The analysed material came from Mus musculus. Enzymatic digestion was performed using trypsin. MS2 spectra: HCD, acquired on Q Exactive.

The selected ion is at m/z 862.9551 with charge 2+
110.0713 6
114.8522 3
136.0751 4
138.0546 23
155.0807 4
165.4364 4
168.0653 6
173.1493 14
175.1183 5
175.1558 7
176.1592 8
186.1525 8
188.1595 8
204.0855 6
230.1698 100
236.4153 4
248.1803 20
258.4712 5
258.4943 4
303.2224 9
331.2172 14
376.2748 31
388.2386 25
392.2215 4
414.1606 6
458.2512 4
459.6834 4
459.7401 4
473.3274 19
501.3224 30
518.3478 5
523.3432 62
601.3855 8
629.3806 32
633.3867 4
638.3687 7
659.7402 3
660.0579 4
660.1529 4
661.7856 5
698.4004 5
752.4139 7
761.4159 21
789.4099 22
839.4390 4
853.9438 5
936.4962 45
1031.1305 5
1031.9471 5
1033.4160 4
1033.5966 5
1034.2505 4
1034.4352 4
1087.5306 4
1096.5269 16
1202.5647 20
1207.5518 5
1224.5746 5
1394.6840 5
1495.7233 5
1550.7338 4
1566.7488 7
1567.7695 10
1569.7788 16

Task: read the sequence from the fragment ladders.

From precursor m/z 862.9551 and charge 2+, the neutral mass comes to 1723.896 Da.

Beginning at water plus a proton (19.018), read the y ions from the C-terminus:
y1 376.2748: +357.2570 = K(+229.16)
y2 523.3432: +147.0684 = F
y3 638.3687: +115.0255 = D
y4 752.4139: +114.0452 = N
y5 839.4390: +87.0251 = S
y6 936.4962: +97.0572 = P
y7 1096.5269: +160.0307 = C(+57.02)
y8 1224.5746: +128.0477 = Q
y10 1394.6840: +170.1094 = a gap, perhaps A + V, or G + L/I
From: last y ion; to: whole peptide (MH+); difference: 330.22 = T with the terminal +229.16

b ions: N-terminus first, starting mass one proton (1.007):
b1 331.2172: +330.2099 = T with the terminal +229.16
b2 388.2386: +57.0214 = G
b3 501.3224: +113.0838 = L/I
b4 629.3806: +128.0582 = Q
b5 789.4099: +160.0293 = C(+57.02)
b? 1087.5306: +298.1207 = a gap (residues unknown)
b? 1202.5647: +115.0341 = D
MH+ - H2O - last b ion: 504.33 = a gap, perhaps F + K(+229.16)

The peptide matched here is [TMT6plex]-TGLQC[Carbamidomethyl]PSNDFK[TMT6plex]; its mass is calculated as 1723.897 Da. The ladders do not distinguish L from I.

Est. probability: 0.99
Peaks accounted for:
ion	m/z
cleaved tag	230.1698
y2	523.3432
y6	936.4962
b4	629.3806
y1	376.2748
b3	501.3224
b2	388.2386
b5	789.4099
a5	761.4159
b9	1202.5647
a3	473.3274
y7	1096.5269
b1	331.2172
a1	303.2224
a4	601.3855
y4	752.4139
y3	638.3687
internal PSND	414.1606
y10	1394.6840
y8-NH3	1207.5518
y8	1224.5746
precursor-H2O++	853.9438
y5	839.4390
b8	1087.5306